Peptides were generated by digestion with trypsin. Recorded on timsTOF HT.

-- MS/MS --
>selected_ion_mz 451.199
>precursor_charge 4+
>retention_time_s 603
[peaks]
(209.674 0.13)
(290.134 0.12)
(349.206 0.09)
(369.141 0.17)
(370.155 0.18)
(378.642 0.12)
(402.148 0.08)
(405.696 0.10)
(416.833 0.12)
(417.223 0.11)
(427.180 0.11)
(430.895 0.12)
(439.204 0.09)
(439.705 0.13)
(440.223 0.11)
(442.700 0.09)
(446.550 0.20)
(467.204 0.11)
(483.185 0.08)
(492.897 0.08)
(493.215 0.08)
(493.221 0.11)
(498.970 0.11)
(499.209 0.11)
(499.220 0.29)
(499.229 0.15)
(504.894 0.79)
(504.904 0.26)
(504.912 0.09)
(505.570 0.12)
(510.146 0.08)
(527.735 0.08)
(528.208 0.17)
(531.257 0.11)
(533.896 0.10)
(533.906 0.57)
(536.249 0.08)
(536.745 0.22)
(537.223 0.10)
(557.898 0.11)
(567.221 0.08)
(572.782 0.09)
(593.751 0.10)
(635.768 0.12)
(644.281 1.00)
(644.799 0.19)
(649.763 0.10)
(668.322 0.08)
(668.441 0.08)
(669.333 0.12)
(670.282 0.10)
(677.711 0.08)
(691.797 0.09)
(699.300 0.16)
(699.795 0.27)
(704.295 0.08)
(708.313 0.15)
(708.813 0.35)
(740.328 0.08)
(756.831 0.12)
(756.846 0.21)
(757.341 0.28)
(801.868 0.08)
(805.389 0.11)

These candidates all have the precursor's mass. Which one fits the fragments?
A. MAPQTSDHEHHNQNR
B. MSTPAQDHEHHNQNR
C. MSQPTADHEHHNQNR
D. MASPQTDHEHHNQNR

D, namely MASPQTDHEHHNQNR. Matched fragment ions of the b and y series: 8 for A, 7 for B, 7 for C and 12 for D.

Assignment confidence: secure, 99%
Assigned peaks: y(10)²⁺ 644.281 | y(12)³⁺ 504.894 | y(13)³⁺ 533.906 | y(11)-NH3²⁺ 699.795 | y(11)-H2O²⁺ 699.300 | y(11)²⁺ 708.313 | y(10)-NH3²⁺ 635.768 | y(12)²⁺ 756.831 | b(9)²⁺ 499.209 | y(4) 531.257 | y(3) 417.223 | y(6) 805.389 | y(9)²⁺ 593.751 | y(8)-NH3²⁺ 527.735 | y(5) 668.322 | y(8)²⁺ 536.249 | int TDHE 483.185